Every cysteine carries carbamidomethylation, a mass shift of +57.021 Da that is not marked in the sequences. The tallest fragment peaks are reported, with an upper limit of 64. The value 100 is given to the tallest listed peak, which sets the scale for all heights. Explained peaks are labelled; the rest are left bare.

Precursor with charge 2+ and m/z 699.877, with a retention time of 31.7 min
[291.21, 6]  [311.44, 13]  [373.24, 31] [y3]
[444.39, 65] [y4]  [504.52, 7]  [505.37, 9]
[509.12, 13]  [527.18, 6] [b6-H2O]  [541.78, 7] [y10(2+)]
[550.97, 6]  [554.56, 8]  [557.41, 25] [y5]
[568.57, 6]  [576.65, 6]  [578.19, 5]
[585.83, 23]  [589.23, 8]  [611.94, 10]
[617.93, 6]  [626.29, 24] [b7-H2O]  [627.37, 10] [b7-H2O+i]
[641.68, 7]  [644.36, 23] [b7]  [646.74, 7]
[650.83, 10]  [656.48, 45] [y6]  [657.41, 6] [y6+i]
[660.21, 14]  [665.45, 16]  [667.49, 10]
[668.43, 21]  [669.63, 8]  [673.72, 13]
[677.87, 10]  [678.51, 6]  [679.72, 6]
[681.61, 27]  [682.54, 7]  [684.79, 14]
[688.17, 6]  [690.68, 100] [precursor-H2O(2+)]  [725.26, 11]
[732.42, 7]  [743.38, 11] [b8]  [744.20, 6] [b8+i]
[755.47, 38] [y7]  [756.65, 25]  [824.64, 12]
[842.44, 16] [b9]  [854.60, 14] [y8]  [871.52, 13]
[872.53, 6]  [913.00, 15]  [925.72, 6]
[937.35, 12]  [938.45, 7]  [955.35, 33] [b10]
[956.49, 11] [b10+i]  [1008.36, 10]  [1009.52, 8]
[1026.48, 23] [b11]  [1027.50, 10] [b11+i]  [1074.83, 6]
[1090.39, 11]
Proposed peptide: SGDGPMVVVLAPTR (0.99)
Formula: C60H103N17O19S | Theoretical neutral mass: 1397.7337 Da | Intensity explained: 52% | Protein: Putative DEAD-box RNA helicase HEL64 (HEL64, Q26696) | Protein positions: 172-185 | Taxon: Trypanosoma brucei | Precursor neutral mass: 1397.739 Da | Order taken from the database: S1-G4, P5-M6, P12-R14

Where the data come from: Species of origin: Trypanosoma brucei. The sample: material: cell lysate; treatment: affinity pull-down with TbUMSBP2 bait; extract: high-salt eluate, SDS-PAGE gel band, tryptic digest. Digestion of the proteins employed trypsin. Spectra were recorded on LTQ Orbitrap using CID fragmentation. Fragment m/z values are accurate only to about 0.5.